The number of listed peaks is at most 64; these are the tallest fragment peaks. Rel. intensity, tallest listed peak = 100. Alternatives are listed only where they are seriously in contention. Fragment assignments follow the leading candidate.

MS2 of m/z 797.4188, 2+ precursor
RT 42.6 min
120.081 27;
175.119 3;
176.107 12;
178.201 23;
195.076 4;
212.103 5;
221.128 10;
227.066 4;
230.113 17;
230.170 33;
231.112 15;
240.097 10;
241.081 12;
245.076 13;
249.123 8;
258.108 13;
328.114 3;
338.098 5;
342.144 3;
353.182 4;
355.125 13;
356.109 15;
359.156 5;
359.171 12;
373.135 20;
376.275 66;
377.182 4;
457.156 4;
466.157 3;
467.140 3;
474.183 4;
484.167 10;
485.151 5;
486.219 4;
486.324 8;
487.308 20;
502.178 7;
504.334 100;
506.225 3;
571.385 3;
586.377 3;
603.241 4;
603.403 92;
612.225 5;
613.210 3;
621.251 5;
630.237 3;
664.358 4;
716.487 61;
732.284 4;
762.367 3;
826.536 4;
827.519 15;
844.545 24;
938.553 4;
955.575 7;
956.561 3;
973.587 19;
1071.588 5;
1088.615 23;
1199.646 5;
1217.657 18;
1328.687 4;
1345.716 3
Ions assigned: 504.334 -> y2+, 603.403 -> y3+, 376.275 -> y1+, 716.487 -> y4+, 230.170 -> intact tag, 120.081 -> immonium F, 844.545 -> y5+, 1088.615 -> y7+, 373.135 -> int(QED), 487.308 -> y2-NH3+, 973.587 -> y6+, 1217.657 -> y8+, 230.113 -> int(TQ), 231.112 -> b2-H2O+, 827.519 -> y5-NH3+, 355.125 -> int(QED-H2O), 258.108 -> int(QE), 245.076 -> int(ED), 359.171 -> b3-H2O+, 240.097 -> int(QE-H2O), 221.128 -> a2+, 486.324 -> y2-H2O+, 249.123 -> b2+, 955.575 -> y6-H2O+, 502.178 -> int(QEDE), 212.103 -> int(TQ-H2O), 359.156 -> int(TQE), 1199.646 -> y8-H2O+, 621.251 -> b5+, 1071.588 -> y7-NH3+, 486.219 -> int(DEQL), 474.183 -> int(TQED), 732.284 -> b6-H2O+, 664.358 -> y9-H2O++, 377.182 -> b3+, 1328.687 -> y9-NH3+, 603.241 -> b5-H2O+, 227.066 -> int(ED-H2O), 506.225 -> b4+, 1345.716 -> y9+, 586.377 -> y3-NH3+, 956.561 -> y6-NH3+
Candidates:
* FTQEDEQLVQK(tmt)	high, 99%
Calculated mass: 1592.8249 Da
Precursor error: -1.2 ppm
Share of listed intensity explained: 84%
Cleavages seen: 9 of 10
Measured neutral mass: 1592.823 Da

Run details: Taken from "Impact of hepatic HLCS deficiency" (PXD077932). The sample comes from Mus musculus. The sample: run type: fraction series; material: liver; genotype: Hlcs floxed; time: 24 h fasted; tmt mix: eGFP-injected control and iCre-injected Hlcs liver knockout; fraction: 8. Enzyme: trypsin. MS instrument: Orbitrap Fusion Lumos | fragmentation: HCD.